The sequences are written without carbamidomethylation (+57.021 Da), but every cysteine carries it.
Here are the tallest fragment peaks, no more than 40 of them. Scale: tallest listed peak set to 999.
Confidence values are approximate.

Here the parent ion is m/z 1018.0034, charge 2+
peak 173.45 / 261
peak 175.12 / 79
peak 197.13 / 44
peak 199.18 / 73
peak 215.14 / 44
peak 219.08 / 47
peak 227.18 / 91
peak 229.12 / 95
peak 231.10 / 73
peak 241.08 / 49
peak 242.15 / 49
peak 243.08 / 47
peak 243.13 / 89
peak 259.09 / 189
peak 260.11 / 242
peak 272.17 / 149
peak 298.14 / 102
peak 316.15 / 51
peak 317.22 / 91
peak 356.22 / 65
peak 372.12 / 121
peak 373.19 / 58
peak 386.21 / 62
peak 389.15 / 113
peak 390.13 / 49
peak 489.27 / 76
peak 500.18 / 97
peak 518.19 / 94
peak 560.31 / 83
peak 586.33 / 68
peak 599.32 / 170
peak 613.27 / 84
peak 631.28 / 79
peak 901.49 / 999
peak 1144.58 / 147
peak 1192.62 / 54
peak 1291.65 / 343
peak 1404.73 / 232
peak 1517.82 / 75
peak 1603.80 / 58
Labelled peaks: 175.12: y1 | 272.17: y2 | 386.21: y3 | 586.33: y5 | 901.49: y8 | 1144.58: y10 | 1291.65: y11 | 1404.73: y12 | 1517.82: y13 | 259.09: b2 | 390.13: b3 | 518.19: b4 | 631.28: b5 | 241.08: b2-H2O | 372.12: b3-H2O | 500.18: b4-H2O | 613.27: b5-H2O | 231.10: a2 | 199.18: internal II-CO | 227.18: internal II | 242.15: internal QI | 260.11: internal MQ | 373.19: internal MQI | 389.15: internal EMQ
Likeliest peptide: EEMQIIFQDPFASLNPR - 99%
Elemental formula: C91H139N23O28S; Theoretical neutral mass: 2033.9881 Da; Mass error: +2.1 ppm; Matched intensity: 72%; Cleavages seen: 11 of 16; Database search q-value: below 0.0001; Organism: Fusobacterium nucleatum; Stretches of unproven order: Q8-D9, P10-A12, S13-L14

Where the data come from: The sample originates from Fusobacterium nucleatum subsp. nucleatum ATCC 23726. Sample details: strain: ATCC 23726; material: cells; genome: NZ_CP028109.1. Cleaved with trypsin. Run on Orbitrap Fusion, fragmented with HCD.